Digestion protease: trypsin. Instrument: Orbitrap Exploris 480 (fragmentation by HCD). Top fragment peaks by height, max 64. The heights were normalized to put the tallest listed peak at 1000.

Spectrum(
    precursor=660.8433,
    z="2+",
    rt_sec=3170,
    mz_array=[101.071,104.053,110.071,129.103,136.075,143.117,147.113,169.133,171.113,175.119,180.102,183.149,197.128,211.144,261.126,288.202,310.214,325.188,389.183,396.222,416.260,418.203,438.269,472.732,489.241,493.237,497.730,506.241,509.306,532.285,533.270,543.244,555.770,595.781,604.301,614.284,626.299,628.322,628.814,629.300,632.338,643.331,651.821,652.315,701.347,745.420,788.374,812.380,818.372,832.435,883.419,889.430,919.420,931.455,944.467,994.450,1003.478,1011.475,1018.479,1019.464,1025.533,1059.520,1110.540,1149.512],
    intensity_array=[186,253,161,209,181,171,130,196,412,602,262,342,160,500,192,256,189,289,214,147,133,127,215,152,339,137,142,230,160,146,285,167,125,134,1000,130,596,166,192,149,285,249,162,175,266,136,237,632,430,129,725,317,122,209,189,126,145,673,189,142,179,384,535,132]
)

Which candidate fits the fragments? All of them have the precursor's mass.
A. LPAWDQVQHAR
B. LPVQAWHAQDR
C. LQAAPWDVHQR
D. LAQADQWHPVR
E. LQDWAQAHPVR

B fits best.

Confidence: very strong, 99%
What each peak is:
- 101.07: imm(Q)
- 110.07: imm(H)
- 169.13: internal PV-28
- 175.12: y1
- 183.15: a2
- 197.13: internal PV
- 211.14: b2
- 310.21: b3
- 325.19: internal PVQ
- 396.22: internal PVQA
- 418.20: y3
- 438.27: b4
- 489.24: y4
- 497.73: y8-17(2+)
- 506.24: y8(2+)
- 509.31: b5
- 555.77: y9(2+)
- 595.78: y10-17(2+)
- 604.30: y10(2+)
- 626.30: y5
- 812.38: y6
- 832.44: b7
- 883.42: y7
- 994.45: y8-17
- 1011.48: y8
- 1110.54: y9